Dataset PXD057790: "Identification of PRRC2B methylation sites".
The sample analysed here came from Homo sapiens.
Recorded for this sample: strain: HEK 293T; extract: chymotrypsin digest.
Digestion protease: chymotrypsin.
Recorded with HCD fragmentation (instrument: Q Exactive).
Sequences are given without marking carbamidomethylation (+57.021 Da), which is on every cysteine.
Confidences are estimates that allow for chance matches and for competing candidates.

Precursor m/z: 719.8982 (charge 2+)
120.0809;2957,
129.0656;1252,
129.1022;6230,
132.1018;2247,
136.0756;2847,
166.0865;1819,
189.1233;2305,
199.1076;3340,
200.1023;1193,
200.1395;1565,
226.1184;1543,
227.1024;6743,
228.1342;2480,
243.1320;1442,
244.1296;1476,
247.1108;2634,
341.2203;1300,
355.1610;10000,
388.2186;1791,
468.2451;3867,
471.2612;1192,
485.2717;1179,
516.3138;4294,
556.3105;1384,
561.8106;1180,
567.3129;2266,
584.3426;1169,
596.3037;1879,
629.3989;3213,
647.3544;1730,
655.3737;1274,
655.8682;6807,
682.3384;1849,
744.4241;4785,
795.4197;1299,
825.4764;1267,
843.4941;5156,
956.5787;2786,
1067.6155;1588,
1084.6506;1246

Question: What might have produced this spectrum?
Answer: GAPEQLVDLKQAGL, probability 99%

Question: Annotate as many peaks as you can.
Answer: 132.1018: y1, 189.1233: y2, 388.2186: y4, 516.3138: y5, 629.3989: y6, 744.4241: y7, 843.4941: y8, 956.5787: y9, 655.8682: y12++, 129.0656: b2, 226.1184: b3, 355.1610: b4, 596.3037: b6, 825.4764: y8-H2O, 1067.6155: y10-NH3, 647.3544: y12-NH3++, 199.1076: internal-PE-CO, 200.1023: internal-QA, 227.1024: internal-PE, 341.2203: internal-QLV, 468.2451: internal-PEQL, 485.2717: internal-DLKQ, 567.3129: internal-PEQLV, 682.3384: internal-PEQLVD

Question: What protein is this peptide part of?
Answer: E3 ubiquitin/ISG15 ligase TRIM25 (TRIM25, Q14258), residues 407 to 420.

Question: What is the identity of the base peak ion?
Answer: The ion observed at m/z 355.1610 is b4. It represents the first 4 residues (GAPE), charge 1+.

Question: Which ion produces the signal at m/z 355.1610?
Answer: m/z 355.1610 is assigned as b4, that is, the first 4 residues (GAPE), charge 1+.

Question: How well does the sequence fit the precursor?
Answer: Referenced to the computed m/z of 719.8986, the error is -0.6 ppm.